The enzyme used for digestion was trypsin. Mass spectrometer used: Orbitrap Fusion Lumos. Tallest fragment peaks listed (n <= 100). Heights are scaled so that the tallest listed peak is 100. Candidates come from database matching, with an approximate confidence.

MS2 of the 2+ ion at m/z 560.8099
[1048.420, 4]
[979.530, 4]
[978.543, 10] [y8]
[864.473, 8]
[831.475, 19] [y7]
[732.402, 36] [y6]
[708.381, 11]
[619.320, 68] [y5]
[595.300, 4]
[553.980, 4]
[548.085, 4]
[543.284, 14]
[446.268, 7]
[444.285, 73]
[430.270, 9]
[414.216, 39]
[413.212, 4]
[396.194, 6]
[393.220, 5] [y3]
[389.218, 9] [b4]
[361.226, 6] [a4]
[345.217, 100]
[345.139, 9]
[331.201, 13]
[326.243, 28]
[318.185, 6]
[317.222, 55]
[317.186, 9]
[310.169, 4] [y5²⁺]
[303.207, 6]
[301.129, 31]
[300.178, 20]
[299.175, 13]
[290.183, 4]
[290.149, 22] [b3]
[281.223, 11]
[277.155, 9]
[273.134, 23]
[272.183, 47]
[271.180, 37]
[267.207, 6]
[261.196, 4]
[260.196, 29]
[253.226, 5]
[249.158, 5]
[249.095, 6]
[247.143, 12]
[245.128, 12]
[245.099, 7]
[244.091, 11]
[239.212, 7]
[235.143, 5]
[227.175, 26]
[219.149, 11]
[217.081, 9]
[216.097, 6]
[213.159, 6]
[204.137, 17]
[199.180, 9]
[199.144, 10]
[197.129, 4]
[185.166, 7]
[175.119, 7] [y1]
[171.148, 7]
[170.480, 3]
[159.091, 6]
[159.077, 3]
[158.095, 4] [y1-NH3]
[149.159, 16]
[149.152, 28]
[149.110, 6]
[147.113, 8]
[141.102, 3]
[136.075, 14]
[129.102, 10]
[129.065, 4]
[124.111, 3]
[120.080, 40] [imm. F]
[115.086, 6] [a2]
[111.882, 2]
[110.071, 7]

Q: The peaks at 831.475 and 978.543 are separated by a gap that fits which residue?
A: Delta = 147.068; match: phenylalanine (F) (residue mass 147.068).

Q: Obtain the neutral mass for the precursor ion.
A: Neutral mass: 1119.605 Da; formula: (m/z − 1.00728) × 2.

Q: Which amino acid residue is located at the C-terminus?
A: That is arginine (R).

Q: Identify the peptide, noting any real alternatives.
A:
* AAFVLPEFAR - 0.99

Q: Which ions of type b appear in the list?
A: b3 and b4.

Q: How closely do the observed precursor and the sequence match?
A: The computed m/z is 560.8111; the error is therefore -2.2 ppm.

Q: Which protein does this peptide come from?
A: Spermidine synthase (SRM, P19623), residues 286 to 295.